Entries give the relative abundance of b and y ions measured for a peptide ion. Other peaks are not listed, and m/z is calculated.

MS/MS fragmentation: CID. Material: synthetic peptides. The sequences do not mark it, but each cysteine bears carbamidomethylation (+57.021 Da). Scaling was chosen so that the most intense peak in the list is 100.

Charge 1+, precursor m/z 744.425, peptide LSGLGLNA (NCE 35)
mz:258.145 ab:2 b3
mz:317.182 ab:3 y3
mz:371.229 ab:6 b4
mz:374.203 ab:13 y4
mz:428.250 ab:36 b5
mz:487.287 ab:11 y5
mz:541.334 ab:100 b6
mz:544.309 ab:48 y6
mz:631.341 ab:9 y7
mz:655.377 ab:57 b7

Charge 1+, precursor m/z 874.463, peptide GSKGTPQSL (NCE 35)
mz:330.177 ab:2 b4
mz:347.193 ab:2 y3
mz:431.225 ab:23 b5
mz:444.245 ab:100 y4
mz:528.278 ab:2 b6
mz:545.293 ab:12 y5
mz:602.314 ab:4 y6
mz:656.336 ab:15 b7
mz:730.409 ab:39 y7
mz:743.368 ab:21 b8
mz:817.441 ab:1 y8

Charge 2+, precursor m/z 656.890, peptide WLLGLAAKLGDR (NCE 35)
mz:290.146 ab:2 y2
mz:300.171 ab:29 b2
mz:330.195 ab:2 y6^2
mz:347.167 ab:15 y3
mz:365.714 ab:2 y7^2
mz:413.255 ab:10 b3
mz:422.256 ab:3 y8^2
mz:450.767 ab:13 y9^2
mz:460.251 ab:32 y4
mz:470.276 ab:17 b4
mz:483.810 ab:2 b9^2
mz:507.309 ab:100 y10^2
mz:512.321 ab:2 b10^2
mz:563.851 ab:38 y11^2
mz:569.835 ab:4 b11^2
mz:583.360 ab:18 b5
mz:588.346 ab:31 y5
mz:659.383 ab:6 y6
mz:725.434 ab:9 b7
mz:730.421 ab:80 y7
mz:843.505 ab:24 y8
mz:853.529 ab:10 b8
mz:900.526 ab:91 y9
mz:966.614 ab:15 b9
mz:1013.610 ab:74 y10
mz:1023.635 ab:3 b10
mz:1126.694 ab:2 y11
mz:1138.662 ab:34 b11

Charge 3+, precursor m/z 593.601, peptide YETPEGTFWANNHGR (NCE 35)
mz:293.113 ab:16 b2
mz:394.161 ab:10 b3
mz:580.273 ab:4 y10^2
mz:644.794 ab:3 y11^2
mz:693.321 ab:75 y12^2
mz:743.845 ab:100 y13^2
mz:808.366 ab:4 y14^2

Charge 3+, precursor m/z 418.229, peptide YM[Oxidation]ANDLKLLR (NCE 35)
mz:175.119 ab:1 y1
mz:265.195 ab:5 y4^2
mz:288.203 ab:3 y2
mz:311.106 ab:8 b2
mz:321.737 ab:100 y5^2
mz:379.250 ab:2 y6^2
mz:382.143 ab:3 b3
mz:401.287 ab:23 y3
mz:436.272 ab:5 y7^2
mz:471.790 ab:65 y8^2
mz:529.382 ab:6 y4
mz:539.784 ab:1 b9^2
mz:545.308 ab:23 y9^2
mz:611.213 ab:26 b5
mz:642.466 ab:1 y5

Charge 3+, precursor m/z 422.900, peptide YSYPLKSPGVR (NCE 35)
mz:137.597 ab:1 y2^2
mz:175.119 ab:2 y1
mz:214.634 ab:14 y4^2
mz:251.103 ab:25 b2
mz:258.150 ab:12 y5^2
mz:274.187 ab:1 y2
mz:322.198 ab:5 y6^2
mz:331.209 ab:7 y3
mz:376.703 ab:4 b6^2
mz:378.740 ab:4 y7^2
mz:414.166 ab:8 b3
mz:427.266 ab:27 y8^2
mz:428.262 ab:28 y4
mz:497.256 ab:4 b9^2
mz:508.798 ab:100 y9^2
mz:511.219 ab:3 b4
mz:515.294 ab:23 y5
mz:546.790 ab:2 b10^2
mz:552.314 ab:58 y10^2
mz:624.303 ab:5 b5
mz:643.389 ab:10 y6
mz:752.398 ab:4 b6
mz:756.473 ab:2 y7
mz:839.430 ab:3 b7

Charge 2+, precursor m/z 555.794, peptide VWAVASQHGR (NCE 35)
mz:175.119 ab:8 y1
mz:232.140 ab:8 y2
mz:286.155 ab:45 b2
mz:292.649 ab:3 y5^2
mz:328.167 ab:6 y6^2
mz:357.192 ab:51 b3
mz:369.199 ab:22 y3
mz:377.701 ab:9 y7^2
mz:413.220 ab:40 y8^2
mz:440.227 ab:2 b8^2
mz:456.261 ab:21 b4
mz:468.738 ab:4 b9^2
mz:497.258 ab:19 y4
mz:506.260 ab:44 y9^2
mz:527.298 ab:30 b5
mz:584.290 ab:52 y5
mz:614.330 ab:3 b6
mz:655.327 ab:94 y6
mz:742.388 ab:7 b7
mz:754.395 ab:45 y7
mz:825.433 ab:100 y8
mz:879.447 ab:7 b8
mz:936.469 ab:7 b9
mz:1011.512 ab:1 y9

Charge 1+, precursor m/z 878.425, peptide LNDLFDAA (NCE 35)
mz:343.161 ab:9 b3
mz:423.187 ab:4 y4
mz:456.245 ab:7 b4
mz:536.271 ab:4 y5
mz:603.314 ab:23 b5
mz:651.298 ab:4 y6
mz:718.341 ab:40 b6
mz:765.341 ab:2 y7
mz:789.378 ab:100 b7

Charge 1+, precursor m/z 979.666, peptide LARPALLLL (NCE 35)
mz:341.230 ab:18 b3
mz:438.282 ab:2 b4
mz:509.319 ab:4 b5
mz:622.404 ab:7 b6
mz:639.444 ab:9 y6
mz:735.488 ab:19 b7
mz:795.545 ab:6 y7
mz:848.572 ab:37 b8
mz:866.582 ab:100 y8